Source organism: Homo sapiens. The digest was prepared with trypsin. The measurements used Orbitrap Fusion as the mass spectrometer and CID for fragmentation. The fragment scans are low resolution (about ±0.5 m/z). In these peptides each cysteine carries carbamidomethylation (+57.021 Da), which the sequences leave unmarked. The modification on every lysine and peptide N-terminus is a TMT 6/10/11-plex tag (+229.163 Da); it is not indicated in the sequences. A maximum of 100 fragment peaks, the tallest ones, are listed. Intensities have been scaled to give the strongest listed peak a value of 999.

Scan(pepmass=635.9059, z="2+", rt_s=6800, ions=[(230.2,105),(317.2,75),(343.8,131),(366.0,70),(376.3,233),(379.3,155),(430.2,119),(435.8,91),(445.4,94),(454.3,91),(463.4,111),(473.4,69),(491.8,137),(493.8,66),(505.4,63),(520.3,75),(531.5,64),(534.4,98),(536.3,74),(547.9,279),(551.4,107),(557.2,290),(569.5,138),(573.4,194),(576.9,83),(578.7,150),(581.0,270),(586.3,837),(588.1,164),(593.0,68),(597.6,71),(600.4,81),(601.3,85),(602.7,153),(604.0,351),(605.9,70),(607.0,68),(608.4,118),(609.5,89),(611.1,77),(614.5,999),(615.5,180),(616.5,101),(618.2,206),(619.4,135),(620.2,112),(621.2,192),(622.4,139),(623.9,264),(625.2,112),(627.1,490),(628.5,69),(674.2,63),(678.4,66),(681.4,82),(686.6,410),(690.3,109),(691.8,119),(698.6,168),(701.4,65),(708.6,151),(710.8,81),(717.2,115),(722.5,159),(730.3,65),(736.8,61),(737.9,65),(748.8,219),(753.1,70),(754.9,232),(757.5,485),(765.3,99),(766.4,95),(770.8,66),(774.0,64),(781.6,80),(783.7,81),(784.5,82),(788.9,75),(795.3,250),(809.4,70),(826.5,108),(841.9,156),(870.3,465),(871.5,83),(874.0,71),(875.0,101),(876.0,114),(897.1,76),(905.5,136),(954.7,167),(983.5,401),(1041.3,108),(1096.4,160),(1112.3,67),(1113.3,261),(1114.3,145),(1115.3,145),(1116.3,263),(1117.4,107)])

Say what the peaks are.
y6 (698.6), y7 +Q (826.5), y8 +Q (954.7), b1 +S (317.2), b2 +Q (445.4), b3 +Q (573.4), b4 +L (686.6), b5 +A (757.5), b6 +L (870.3), b7 +L (983.5), y7-17 (809.4), p-18(2+) (627.1), b6+i (871.5)

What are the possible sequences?
SQQLALLLR
Match probability: 99%

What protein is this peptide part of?
Cadherin EGF LAG seven-pass G-type receptor 2 (CELSR2, Q9HCU4), residues 2052 to 2060.